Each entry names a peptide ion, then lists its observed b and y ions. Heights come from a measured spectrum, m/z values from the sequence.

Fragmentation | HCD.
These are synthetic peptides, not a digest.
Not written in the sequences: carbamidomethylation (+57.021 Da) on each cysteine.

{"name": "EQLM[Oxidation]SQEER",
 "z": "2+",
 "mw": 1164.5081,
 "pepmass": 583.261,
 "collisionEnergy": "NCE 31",
 "peaks": [[175.119, 150, "y1"], [258.108, 260, "b2"], [304.162, 190, "y2"], [371.193, 40, "b3"], [398.169, 80, "y6++"], [433.204, 190, "y3"], [454.711, 130, "y7++"], [561.263, 190, "y4"], [648.295, 999, "y5"], [795.330, 509, "y6"], [908.414, 410, "y7"]]}

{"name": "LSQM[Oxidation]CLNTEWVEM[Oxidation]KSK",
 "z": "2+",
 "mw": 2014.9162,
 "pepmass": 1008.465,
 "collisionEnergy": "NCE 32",
 "peaks": [[147.113, 120, "y1"], [201.123, 80, "b2"], [234.145, 629, "y2"], [329.182, 360, "b3"], [362.240, 490, "y3"], [476.217, 400, "b4"], [509.275, 619, "y4"], [636.248, 280, "b5"], [638.318, 999, "y5"], [737.386, 629, "y6"], [749.332, 120, "b6"], [844.378, 150, "y13++"], [863.375, 120, "b7"], [908.407, 80, "y14++"], [923.466, 709, "y7"], [935.413, 60, "b15++"], [951.923, 240, "y15++"], [964.423, 80, "b8"], [1052.508, 380, "y8"], [1093.465, 70, "b9"], [1153.556, 500, "y9"], [1267.599, 709, "y10"], [1279.545, 90, "b10"], [1380.683, 290, "y11"], [1540.713, 370, "y12"], [1687.749, 120, "y13"]]}

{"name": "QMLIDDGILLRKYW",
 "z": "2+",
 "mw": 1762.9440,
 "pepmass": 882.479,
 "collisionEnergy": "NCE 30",
 "peaks": [[205.097, 100, "y1"], [260.106, 779, "b2"], [368.160, 190, "y2"], [373.190, 909, "b3"], [486.274, 90, "b4"], [496.255, 120, "y3"], [524.819, 190, "y8++"], [582.332, 150, "y9++"], [601.301, 50, "b5"], [639.846, 90, "y10++"], [652.357, 310, "y4"], [696.388, 160, "y11++"], [698.903, 20, "b12++"], [716.328, 60, "b6"], [752.930, 280, "y12++"], [765.441, 260, "y5"], [773.350, 40, "b7"], [780.434, 190, "b13++"], [818.450, 130, "y13++"], [878.525, 509, "y6"], [886.434, 30, "b8"], [991.609, 100, "y7"], [1048.630, 809, "y8"], [1163.657, 500, "y9"], [1268.703, 50, "b11"], [1278.684, 999, "y10"], [1391.768, 529, "y11"], [1396.798, 30, "b12"], [1504.852, 340, "y12"], [1635.893, 20, "y13"]]}

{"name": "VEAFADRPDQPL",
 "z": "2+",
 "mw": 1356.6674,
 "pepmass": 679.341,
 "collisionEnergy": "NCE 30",
 "peaks": [[132.102, 70, "y1"], [229.118, 749, "b2"], [229.155, 999, "y2"], [300.155, 340, "b3"], [565.267, 50, "b10++"], [569.293, 20, "y5"], [725.394, 60, "y6"], [789.389, 80, "b7"], [840.421, 200, "y7"], [911.458, 340, "y8"], [1001.469, 220, "b9"], [1058.526, 270, "y9"], [1129.564, 919, "y10"], [1258.606, 40, "y11"]]}

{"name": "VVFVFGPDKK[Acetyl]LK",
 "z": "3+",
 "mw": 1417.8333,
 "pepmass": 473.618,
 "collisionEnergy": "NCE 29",
 "peaks": [[147.113, 100, "y1"], [199.144, 300, "b2"], [260.197, 50, "y2"], [346.213, 80, "b3"], [385.742, 120, "y6++"], [414.253, 200, "y7++"], [430.302, 50, "y3"], [487.787, 809, "y8++"], [537.321, 300, "y9++"], [558.397, 60, "y4"], [610.856, 999, "y10++"], [660.390, 220, "y11++"], [673.424, 10, "y5"], [770.477, 160, "y6"], [827.499, 340, "y7"], [974.567, 440, "y8"], [1073.635, 50, "y9"]]}

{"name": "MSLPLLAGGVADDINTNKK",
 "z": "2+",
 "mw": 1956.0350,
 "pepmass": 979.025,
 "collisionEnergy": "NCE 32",
 "peaks": [[147.113, 90, "y1"], [219.080, 90, "b2"], [275.208, 50, "y2"], [332.164, 60, "b3"], [389.251, 70, "y3"], [429.217, 100, "b4"], [490.298, 90, "y4"], [542.301, 130, "b5"], [604.341, 130, "y5"], [616.318, 50, "y12++"], [651.836, 50, "y13++"], [655.385, 50, "b6"], [708.378, 120, "y14++"], [717.425, 180, "y6"], [764.920, 50, "y15++"], [813.446, 819, "y16++"], [832.452, 180, "y7"], [869.989, 70, "y17++"], [947.479, 140, "y8"], [1018.516, 360, "y9"], [1117.585, 110, "y10"], [1174.606, 270, "y11"], [1231.628, 999, "y12"], [1302.665, 939, "y13"], [1415.749, 320, "y14"], [1528.833, 60, "y15"], [1625.886, 270, "y16"]]}

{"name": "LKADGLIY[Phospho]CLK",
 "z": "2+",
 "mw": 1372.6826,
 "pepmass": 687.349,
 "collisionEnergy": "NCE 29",
 "peaks": [[147.113, 220, "y1"], [242.186, 330, "b2"], [260.197, 70, "y2"], [313.223, 100, "b3"], [420.228, 100, "y3"], [428.250, 160, "b4"], [485.272, 30, "b5"], [598.356, 110, "b6"], [630.807, 959, "y10++"], [663.257, 290, "y4"], [711.440, 70, "b7"], [776.341, 250, "y5"], [889.425, 70, "y6"], [946.447, 400, "y7"], [1061.474, 370, "y8"], [1114.500, 140, "b9"], [1132.511, 999, "y9"], [1227.584, 90, "b10"]]}

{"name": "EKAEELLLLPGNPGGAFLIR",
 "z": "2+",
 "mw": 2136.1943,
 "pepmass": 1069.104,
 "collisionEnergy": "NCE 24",
 "peaks": [[175.119, 20, "y1"], [458.225, 10, "b4"], [587.267, 20, "b5"], [700.351, 50, "b6"], [795.430, 50, "b16++"], [813.435, 100, "b7"], [830.488, 90, "y8"], [926.519, 220, "b8"], [944.531, 20, "y9"], [1001.553, 30, "y10"], [1039.603, 559, "b9"], [1098.605, 999, "y11"], [1211.690, 240, "y12"], [1307.721, 30, "b12"], [1324.774, 120, "y13"], [1437.858, 50, "y14"], [1550.942, 20, "y15"]]}

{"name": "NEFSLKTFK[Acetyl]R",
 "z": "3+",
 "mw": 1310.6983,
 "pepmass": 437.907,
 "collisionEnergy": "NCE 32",
 "peaks": [[175.119, 150, "y1"], [244.093, 90, "b2"], [246.650, 30, "y3++"], [297.174, 20, "y4++"], [345.224, 240, "y2"], [361.221, 300, "y5++"], [417.763, 160, "y6++"], [461.279, 669, "y7++"], [492.293, 440, "y3"], [534.814, 360, "y8++"], [593.341, 999, "y4"], [721.436, 420, "y5"], [834.520, 80, "y6"], [921.552, 30, "y7"]]}

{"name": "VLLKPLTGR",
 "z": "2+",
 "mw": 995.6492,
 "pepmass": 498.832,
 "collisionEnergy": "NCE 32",
 "peaks": [[175.119, 20, "y1"], [213.160, 320, "b2"], [232.140, 10, "y2"], [272.166, 50, "y5++"], [326.244, 40, "b3"], [336.214, 90, "y6++"], [392.756, 40, "y7++"], [446.272, 20, "y4"], [449.298, 90, "y8++"], [543.325, 999, "y5"], [671.420, 230, "y6"], [784.504, 310, "y7"], [897.588, 20, "y8"]]}

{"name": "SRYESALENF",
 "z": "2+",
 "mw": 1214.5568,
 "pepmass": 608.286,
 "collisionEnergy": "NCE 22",
 "peaks": [[166.086, 250, "y1"], [244.140, 20, "b2"], [280.129, 500, "y2"], [347.661, 30, "b6++"], [404.203, 110, "b7++"], [409.172, 110, "y3"], [468.725, 200, "b8++"], [522.256, 50, "y4"], [525.746, 120, "b9++"], [536.246, 110, "b4"], [593.293, 10, "y5"], [623.278, 70, "b5"], [680.325, 10, "y6"], [694.315, 380, "b6"], [807.400, 749, "b7"], [936.442, 999, "b8"], [1050.485, 320, "b9"]]}